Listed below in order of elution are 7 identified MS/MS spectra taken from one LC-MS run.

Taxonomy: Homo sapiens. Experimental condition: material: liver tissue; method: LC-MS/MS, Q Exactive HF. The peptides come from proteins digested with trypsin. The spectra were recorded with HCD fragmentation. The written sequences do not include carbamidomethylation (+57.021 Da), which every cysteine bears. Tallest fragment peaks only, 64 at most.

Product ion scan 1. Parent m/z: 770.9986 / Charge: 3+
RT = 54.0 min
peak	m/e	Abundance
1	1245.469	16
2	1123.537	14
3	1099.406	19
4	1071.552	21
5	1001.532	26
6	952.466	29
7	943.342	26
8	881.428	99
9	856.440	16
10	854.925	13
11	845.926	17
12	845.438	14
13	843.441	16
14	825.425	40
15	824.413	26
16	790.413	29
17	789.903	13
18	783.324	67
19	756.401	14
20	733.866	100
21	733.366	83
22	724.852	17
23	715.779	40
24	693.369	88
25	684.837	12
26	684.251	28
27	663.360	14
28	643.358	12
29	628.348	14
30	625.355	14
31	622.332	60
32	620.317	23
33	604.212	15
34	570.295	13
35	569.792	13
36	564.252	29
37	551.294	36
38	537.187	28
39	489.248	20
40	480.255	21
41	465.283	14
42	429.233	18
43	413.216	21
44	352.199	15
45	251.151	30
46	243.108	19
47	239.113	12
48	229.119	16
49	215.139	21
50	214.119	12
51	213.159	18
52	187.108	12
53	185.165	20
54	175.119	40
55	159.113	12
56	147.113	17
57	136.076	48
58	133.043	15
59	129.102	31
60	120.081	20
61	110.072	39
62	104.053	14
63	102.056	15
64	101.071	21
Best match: (pyro)-QGCAHFVCSSAGNAGMAAAYAAR (99%)
Peak identities:
* 101.071 = Imm-Q
* 104.053 = Imm-M
* 110.072 = Imm-H
* 120.081 = Imm-F
* 133.043 = Imm-C(cam)
* 136.076 = Imm-Y
* 175.119 = y1
* 214.119 = internal AAA
* 243.108 = internal AGN
* 480.255 = y4
* 537.187 = b5
* 551.294 = y5
* 622.332 = y6
* 684.251 = b6
* 693.369 = y7
* 715.779 = b14++
* 783.324 = b7
* 824.413 = y8
* 881.428 = y9
* 943.342 = b8
* 952.466 = y10
* 1099.406 = b10-H2O
* 1123.537 = y12
* 1245.469 = b12

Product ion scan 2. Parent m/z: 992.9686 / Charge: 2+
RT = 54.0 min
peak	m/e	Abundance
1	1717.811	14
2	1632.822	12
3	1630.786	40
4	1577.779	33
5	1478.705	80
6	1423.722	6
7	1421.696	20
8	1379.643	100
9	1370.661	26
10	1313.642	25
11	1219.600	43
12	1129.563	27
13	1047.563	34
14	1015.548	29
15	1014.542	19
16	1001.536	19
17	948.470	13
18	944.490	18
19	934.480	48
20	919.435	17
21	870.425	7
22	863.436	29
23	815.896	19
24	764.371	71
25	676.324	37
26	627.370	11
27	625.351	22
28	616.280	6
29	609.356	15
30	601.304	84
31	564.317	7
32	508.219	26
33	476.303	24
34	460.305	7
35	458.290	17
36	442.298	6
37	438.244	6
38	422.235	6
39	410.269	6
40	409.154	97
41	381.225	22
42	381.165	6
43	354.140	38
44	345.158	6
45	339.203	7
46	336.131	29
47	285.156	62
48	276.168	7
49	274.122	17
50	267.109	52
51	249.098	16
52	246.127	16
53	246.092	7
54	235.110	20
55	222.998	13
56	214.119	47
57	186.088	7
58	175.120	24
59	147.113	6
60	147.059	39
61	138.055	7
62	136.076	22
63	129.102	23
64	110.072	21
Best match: (ac)-YAMVVCGDIAVYPSGNAR (99%)
Peak identities:
* 136.076 = Imm-Y
* 175.120 = y1
* 601.304 = y6
* 764.371 = y7
* 863.436 = y8
* 934.480 = y9
* 1047.563 = y10
* 1219.600 = y12
* 1379.643 = y13
* 1478.705 = y14
* 1577.779 = y15

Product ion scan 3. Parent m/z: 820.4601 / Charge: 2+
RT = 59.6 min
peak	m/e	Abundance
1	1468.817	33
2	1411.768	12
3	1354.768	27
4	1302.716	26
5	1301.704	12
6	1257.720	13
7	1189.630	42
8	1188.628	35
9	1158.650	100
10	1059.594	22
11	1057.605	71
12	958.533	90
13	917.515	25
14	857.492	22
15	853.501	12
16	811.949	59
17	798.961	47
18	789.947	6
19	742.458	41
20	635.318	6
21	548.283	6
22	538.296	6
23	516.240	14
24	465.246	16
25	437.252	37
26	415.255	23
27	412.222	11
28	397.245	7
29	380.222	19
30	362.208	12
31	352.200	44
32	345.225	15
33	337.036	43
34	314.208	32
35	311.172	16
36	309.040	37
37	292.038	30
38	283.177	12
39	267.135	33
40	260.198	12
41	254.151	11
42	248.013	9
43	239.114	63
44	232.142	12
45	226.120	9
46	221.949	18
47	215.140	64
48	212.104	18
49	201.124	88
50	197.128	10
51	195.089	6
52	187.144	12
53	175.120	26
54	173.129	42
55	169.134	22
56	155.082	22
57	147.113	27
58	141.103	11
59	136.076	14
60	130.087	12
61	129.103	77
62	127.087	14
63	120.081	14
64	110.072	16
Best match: (carb)-KGGPVTVTDANLVLGR (99%)
Peak identities:
* 175.120 = y1
* 212.104 = b2-NH3
* 232.142 = y2
* 254.151 = internal GPV
* 311.172 = internal GGPV
* 345.225 = y3
* 397.245 = internal PVTV
* 465.246 = b5-NH3
* 742.458 = y7
* 811.949 = prec-NH3++
* 857.492 = y8
* 958.533 = y9
* 1057.605 = y10
* 1158.650 = y11
* 1257.720 = y12
* 1354.768 = y13
* 1468.817 = y15

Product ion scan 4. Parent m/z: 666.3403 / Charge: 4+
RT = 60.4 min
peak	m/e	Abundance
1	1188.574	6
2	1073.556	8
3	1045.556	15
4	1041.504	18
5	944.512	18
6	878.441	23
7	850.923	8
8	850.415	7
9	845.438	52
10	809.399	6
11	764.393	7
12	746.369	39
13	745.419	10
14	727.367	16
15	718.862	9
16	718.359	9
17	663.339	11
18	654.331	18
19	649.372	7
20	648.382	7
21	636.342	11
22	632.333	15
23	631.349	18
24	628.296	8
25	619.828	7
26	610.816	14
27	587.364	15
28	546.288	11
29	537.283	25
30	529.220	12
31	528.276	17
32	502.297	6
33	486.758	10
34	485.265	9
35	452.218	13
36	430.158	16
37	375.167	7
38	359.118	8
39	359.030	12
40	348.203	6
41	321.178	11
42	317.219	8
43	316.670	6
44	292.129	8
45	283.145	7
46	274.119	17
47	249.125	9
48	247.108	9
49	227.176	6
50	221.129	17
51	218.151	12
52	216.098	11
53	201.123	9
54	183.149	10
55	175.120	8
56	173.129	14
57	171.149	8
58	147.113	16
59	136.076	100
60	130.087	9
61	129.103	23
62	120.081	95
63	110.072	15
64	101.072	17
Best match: PIHHFLGTSTFSQYTVVDENAVAK selected as M+1 (90%)
Peak identities:
* 101.072 = Imm-Q
* 110.072 = Imm-H
* 120.081 = Imm-F
* 129.103 = y1-H2O
* 130.087 = y1-NH3
* 136.076 = Imm-Y
* 147.113 = y1
* 183.149 = a2
* 201.123 = y2-NH3
* 216.098 = internal SQ
* 218.151 = y2
* 221.129 = internal TF-CO
* 249.125 = internal TF
* 292.129 = internal QY
* 316.670 = b5++
* 317.219 = y3
* 348.203 = b3
* 430.158 = internal DENA
* 485.265 = b4
* 486.758 = b9-H2O++
* 502.297 = y5
* 537.283 = b10-H2O++
* 546.288 = b10++
* 610.816 = b11-H2O++
* 619.828 = b11++
* 631.349 = y6
* 632.333 = b5
* 654.331 = b12-H2O++
* 663.339 = b12++
* 718.359 = b13-H2O++
* 718.862 = b13-NH3++
* 727.367 = b13++
* 745.419 = b6
* 746.369 = y7
* 845.438 = y8
* 850.415 = b15-H2O++
* 850.923 = b15-H2O++ iso1
* 944.512 = y9
* 1045.556 = y10
* 1073.556 = b10-H2O

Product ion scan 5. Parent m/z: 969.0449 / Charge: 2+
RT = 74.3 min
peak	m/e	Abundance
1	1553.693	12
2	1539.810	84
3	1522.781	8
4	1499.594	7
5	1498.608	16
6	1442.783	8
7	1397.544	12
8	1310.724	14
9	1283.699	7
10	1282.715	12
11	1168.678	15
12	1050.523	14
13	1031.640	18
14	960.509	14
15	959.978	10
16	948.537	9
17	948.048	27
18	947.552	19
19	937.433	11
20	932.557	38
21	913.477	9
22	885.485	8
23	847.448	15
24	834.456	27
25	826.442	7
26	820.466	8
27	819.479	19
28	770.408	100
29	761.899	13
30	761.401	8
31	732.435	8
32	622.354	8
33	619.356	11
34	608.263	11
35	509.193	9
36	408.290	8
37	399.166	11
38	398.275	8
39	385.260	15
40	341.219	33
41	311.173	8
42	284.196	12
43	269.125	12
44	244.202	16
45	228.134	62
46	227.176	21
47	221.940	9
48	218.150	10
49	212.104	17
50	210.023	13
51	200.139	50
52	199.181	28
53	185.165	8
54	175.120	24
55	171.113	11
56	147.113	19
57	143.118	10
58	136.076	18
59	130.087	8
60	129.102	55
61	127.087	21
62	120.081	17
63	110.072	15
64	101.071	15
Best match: (carb)-IIKPCNHVLSLSFPIR (99%)
Peak identities:
* 110.072 = Imm-H
* 120.081 = Imm-F
* 129.102 = a1
* 175.120 = y1
* 385.260 = y3
* 398.275 = b3
* 509.193 = internal PCNH
* 608.263 = internal PCNHV
* 619.356 = y5
* 732.435 = y6
* 761.401 = y13-H2O++
* 761.899 = y13-NH3++
* 770.408 = y13++
* 819.479 = y7
* 834.456 = y14++
* 932.557 = y8
* 1031.640 = y9
* 1168.678 = y10
* 1282.715 = y11
* 1442.783 = y12
* 1522.781 = y13-NH3
* 1539.810 = y13

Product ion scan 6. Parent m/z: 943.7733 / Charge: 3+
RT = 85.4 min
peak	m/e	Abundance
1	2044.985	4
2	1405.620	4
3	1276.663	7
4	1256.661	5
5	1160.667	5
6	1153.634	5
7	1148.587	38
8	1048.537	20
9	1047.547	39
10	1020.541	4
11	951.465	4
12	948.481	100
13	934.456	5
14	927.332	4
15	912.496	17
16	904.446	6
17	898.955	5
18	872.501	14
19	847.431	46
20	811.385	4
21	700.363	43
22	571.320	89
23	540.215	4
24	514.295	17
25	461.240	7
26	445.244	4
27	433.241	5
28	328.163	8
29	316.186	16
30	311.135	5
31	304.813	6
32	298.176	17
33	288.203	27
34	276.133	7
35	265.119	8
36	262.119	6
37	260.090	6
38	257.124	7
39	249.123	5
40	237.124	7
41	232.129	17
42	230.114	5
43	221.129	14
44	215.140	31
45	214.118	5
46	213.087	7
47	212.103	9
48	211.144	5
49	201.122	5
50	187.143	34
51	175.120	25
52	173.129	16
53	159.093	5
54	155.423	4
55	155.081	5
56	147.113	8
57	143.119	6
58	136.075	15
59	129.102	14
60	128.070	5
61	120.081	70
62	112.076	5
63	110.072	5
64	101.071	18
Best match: TLTYFNYDQSGDFQTVTFEGPEIR selected as M+1 (85%)
Peak identities:
* 101.071 = Imm-Q
* 120.081 = Imm-F
* 136.075 = Imm-Y
* 155.081 = internal GP
* 173.129 = internal TV-CO
* 175.120 = y1
* 187.143 = a2
* 201.122 = internal TV
* 212.103 = internal QT-H2O
* 215.140 = b2
* 221.129 = internal TF-CO
* 230.114 = internal QT
* 237.124 = internal TY-CO
* 249.123 = internal TF
* 260.090 = internal SGD
* 262.119 = internal FN
* 265.119 = internal TY
* 276.133 = internal FQ
* 288.203 = y2
* 298.176 = b3-H2O
* 316.186 = b3
* 461.240 = b4-H2O
* 514.295 = y4
* 571.320 = y5
* 700.363 = y6
* 847.431 = y7
* 948.481 = y8
* 1047.547 = y9
* 1148.587 = y10
* 1276.663 = y11

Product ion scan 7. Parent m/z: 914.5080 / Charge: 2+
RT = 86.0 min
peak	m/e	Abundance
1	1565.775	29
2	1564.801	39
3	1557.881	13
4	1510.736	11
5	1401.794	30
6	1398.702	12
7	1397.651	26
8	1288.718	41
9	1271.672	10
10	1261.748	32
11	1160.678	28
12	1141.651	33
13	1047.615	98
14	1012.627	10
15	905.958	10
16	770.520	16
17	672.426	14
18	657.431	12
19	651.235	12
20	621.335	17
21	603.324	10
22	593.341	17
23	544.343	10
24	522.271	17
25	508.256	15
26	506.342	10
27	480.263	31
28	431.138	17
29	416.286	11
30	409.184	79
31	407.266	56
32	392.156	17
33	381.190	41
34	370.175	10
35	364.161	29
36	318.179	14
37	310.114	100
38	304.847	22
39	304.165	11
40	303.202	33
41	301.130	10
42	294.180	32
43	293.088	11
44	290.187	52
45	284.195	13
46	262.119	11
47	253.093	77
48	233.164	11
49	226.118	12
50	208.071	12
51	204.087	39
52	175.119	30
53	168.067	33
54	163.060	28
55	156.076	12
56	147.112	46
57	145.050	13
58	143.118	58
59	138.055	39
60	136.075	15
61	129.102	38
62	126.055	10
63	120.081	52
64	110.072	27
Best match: (ac)-NNGVLFENQLLQIGVK (90%)
Peak identities:
* 120.081 = Imm-F
* 129.102 = y1-H2O
* 147.112 = y1
* 253.093 = b2-H2O
* 303.202 = y3
* 310.114 = b3-H2O
* 409.184 = b4-H2O
* 416.286 = y4
* 522.271 = b5-H2O
* 544.343 = y5
* 657.431 = y6
* 770.520 = y7
* 1012.627 = y9
* 1141.651 = y10
* 1288.718 = y11
* 1401.794 = y12
* 1557.881 = y14
* 1564.801 = b14-H2O
* 1565.775 = b14-NH3